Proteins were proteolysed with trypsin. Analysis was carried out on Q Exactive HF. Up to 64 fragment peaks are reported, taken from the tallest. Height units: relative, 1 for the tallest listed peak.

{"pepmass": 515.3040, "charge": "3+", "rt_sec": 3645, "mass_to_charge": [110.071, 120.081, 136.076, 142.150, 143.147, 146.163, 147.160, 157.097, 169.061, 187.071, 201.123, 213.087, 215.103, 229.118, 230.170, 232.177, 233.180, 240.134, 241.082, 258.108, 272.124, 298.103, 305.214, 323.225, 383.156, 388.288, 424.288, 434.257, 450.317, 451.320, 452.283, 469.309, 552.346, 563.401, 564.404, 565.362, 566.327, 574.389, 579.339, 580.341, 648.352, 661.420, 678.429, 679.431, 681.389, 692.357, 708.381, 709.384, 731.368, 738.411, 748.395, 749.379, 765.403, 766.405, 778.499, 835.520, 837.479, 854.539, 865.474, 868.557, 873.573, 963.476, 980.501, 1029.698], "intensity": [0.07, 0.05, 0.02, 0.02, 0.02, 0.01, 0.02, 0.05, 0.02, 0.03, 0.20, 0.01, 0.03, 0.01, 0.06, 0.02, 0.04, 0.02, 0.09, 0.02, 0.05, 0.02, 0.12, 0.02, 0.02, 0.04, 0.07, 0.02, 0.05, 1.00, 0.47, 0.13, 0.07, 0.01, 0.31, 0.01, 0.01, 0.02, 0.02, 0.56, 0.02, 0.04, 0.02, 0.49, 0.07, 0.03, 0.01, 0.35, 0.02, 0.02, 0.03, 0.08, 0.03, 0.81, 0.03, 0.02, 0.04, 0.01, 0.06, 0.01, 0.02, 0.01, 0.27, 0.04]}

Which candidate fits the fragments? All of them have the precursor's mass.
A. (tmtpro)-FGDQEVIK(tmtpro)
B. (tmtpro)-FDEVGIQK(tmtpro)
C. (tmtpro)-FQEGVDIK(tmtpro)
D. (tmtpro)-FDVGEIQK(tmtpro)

C
Matched b and y ions: 4 for A, 2 for B, 11 for C and 2 for D.

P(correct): 99%
Labelled peaks:
451.320  y1
766.405  b4
580.341  b2
679.431  y3
452.283  b1
709.384  b3
564.404  y2
980.501  b6
201.123  DI-CO internal
305.214  tag ion
749.379  b4-NH3
424.288  a1
552.346  a2
681.389  a3
865.474  b5
157.097  GV internal
120.081  immonium F
272.124  GVD internal
837.479  a5
661.420  y3-H2O
692.357  b3-NH3
215.103  VD internal
778.499  y4
748.395  b4-H2O
187.071  EG internal
738.411  a4
835.520  y5
258.108  QE internal
169.061  EG-H2O internal
229.118  DI internal
963.476  b6-NH3